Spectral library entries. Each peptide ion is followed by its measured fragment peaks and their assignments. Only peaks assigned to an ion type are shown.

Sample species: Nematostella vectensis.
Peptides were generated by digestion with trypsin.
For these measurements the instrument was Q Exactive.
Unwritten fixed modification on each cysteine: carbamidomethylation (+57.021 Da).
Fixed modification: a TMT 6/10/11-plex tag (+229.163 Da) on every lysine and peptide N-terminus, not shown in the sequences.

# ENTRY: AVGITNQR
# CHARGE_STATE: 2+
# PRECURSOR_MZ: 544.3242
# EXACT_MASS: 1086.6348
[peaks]
175.118 / 100 y_1
230.169 / 57 whole tag
158.092 / 36 y_1-NH3
570.379 / 24 b_4
286.150 / 24 y_2-NH3
457.295 / 23 b_3
301.206 / 22 b_1
112.087 / 15 R-NH3 immonium
787.438 / 13 y_7
688.371 / 13 y_6
671.426 / 13 b_5
400.274 / 11 b_2
273.211 / 11 a_1
303.176 / 9 y_2
542.385 / 8 a_4
101.071 / 8 Q immonium
400.193 / 5 y_3-NH3
372.279 / 5 a_2
785.469 / 4 b_6
157.108 / 4 y_1-H2O
653.414 / 4 b_5-H2O
Confidence in the match: confident, 99%